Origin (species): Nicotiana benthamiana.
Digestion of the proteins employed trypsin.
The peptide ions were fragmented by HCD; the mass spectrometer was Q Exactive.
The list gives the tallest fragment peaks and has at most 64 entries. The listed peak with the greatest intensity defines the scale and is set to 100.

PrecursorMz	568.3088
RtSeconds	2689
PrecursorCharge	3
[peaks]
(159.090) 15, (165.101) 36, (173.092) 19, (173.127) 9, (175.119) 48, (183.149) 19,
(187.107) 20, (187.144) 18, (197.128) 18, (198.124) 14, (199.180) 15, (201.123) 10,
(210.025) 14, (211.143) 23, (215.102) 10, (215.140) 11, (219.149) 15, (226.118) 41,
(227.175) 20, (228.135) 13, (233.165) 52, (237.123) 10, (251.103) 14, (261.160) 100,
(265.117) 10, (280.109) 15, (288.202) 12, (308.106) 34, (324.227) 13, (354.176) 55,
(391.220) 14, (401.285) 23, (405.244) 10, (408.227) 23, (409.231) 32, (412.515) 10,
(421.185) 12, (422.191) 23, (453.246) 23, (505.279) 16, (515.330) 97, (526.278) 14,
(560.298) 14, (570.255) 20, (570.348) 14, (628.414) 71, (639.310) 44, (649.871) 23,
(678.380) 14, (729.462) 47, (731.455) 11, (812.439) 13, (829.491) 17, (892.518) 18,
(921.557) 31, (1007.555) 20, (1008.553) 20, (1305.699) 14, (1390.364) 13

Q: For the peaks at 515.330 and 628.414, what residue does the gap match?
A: That is a gap of 113.084, so it matches leucine or isoleucine (L/I) (residue mass 113.084).

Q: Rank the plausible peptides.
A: ATPQQVADYTLNLLR (99%)

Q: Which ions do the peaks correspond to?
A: b2 = 173.092 | y1 = 175.119 | y2 = 288.202 | PQQ internal = 354.176 | y3 = 401.285 | PQQV internal = 453.246 | y4 = 515.330 | y5 = 628.414 | PQQVAD internal = 639.310 | y6 = 729.462 | y7 = 892.518 | y8 = 1007.555 | y8 M+1 = 1008.553 | y11 = 1305.699